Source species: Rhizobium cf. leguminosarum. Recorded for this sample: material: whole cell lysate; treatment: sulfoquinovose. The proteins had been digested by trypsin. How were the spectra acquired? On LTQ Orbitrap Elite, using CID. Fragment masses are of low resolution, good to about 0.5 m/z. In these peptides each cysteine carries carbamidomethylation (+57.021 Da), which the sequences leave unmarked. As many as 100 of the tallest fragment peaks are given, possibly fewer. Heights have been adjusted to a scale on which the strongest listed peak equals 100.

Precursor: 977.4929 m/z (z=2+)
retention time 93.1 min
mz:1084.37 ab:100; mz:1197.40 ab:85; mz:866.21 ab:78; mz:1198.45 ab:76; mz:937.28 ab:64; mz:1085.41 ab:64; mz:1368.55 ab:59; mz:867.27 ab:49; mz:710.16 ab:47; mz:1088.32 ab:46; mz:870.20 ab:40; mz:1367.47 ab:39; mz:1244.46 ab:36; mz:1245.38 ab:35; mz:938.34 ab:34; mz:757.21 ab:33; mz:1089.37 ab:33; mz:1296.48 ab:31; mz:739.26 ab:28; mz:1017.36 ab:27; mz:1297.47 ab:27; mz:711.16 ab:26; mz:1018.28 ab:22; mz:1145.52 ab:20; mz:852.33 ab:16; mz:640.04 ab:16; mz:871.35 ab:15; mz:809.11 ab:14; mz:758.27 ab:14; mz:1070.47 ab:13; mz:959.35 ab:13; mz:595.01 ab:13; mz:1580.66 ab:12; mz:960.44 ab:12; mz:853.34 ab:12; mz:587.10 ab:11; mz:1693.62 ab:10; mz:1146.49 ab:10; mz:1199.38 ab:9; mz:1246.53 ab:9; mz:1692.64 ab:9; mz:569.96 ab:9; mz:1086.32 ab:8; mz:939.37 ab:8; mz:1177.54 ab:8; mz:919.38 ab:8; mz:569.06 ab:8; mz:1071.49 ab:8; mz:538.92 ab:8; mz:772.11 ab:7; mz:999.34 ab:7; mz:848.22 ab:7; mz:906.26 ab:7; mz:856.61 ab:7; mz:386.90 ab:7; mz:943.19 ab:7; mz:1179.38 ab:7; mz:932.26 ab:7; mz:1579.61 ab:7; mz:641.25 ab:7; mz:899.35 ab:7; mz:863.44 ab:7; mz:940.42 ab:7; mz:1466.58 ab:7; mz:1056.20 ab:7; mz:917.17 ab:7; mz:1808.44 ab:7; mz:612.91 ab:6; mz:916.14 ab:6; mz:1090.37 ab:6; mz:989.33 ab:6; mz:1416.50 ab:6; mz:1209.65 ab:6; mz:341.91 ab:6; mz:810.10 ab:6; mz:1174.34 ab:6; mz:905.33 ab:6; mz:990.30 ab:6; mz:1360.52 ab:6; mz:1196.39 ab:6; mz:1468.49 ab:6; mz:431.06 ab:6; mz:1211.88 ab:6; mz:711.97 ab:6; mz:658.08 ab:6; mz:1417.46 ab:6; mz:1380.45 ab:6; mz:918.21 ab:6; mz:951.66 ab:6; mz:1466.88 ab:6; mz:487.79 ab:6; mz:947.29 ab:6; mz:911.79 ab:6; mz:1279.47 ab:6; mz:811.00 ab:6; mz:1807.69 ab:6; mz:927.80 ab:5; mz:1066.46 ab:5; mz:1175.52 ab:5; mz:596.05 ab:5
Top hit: TEEQVAVIFAGVN[+0.9840]GYLDK (95%)
Calculated monoisotopic mass: 1952.9731 Da; Precursor error: -1.0 ppm; Explained intensity: 76%; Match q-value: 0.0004; Measured neutral mass: 1952.971 Da; Order taken from the database: T1-Q4
Labelled peaks: 341.91 [b3-H2O] | 569.06 [b5-H2O] | 569.96 [b5-NH3] | 587.10 [b5] | 595.01 [y5] | 596.05 [y5 M+1] | 640.04 [b6-H2O] | 658.08 [b6] | 710.16 [y6] | 711.16 [y6 M+1] | 739.26 [b7-H2O] | 757.21 [b7] | 758.27 [b7 M+1] | 809.11 [y7] | 810.10 [y7 M+1] | 848.22 [y8-H2O] | 852.33 [b8-H2O] | 866.21 [y8] | 867.27 [y8 M+1] | 870.20 [b8] | 871.35 [b8 M+1] | 937.28 [y9] | 938.34 [y9 M+1] | 989.33 [a9] | 999.34 [b9-H2O] | 1017.36 [b9] | 1018.28 [b9 M+1] | 1066.46 [y10-H2O] | 1070.47 [b10-H2O] | 1084.37 [y10] | 1085.41 [y10 M+1] | 1088.32 [b10] | 1089.37 [b10 M+1] | 1145.52 [b11] | 1146.49 [b11 M+1] | 1179.38 [y11-H2O] | 1197.40 [y11] | 1198.45 [y11 M+1] | 1244.46 [b12] | 1245.38 [b12 M+1] | 1279.47 [y12-NH3] | 1296.48 [y12] | 1297.47 [y12 M+1] | 1367.47 [y13] | 1416.50 [b14] | 1417.46 [b14 M+1] | 1466.58 [y14] | 1579.61 [b15] | 1692.64 [b16] | 1693.62 [b16 M+1] | 1807.69 [b17]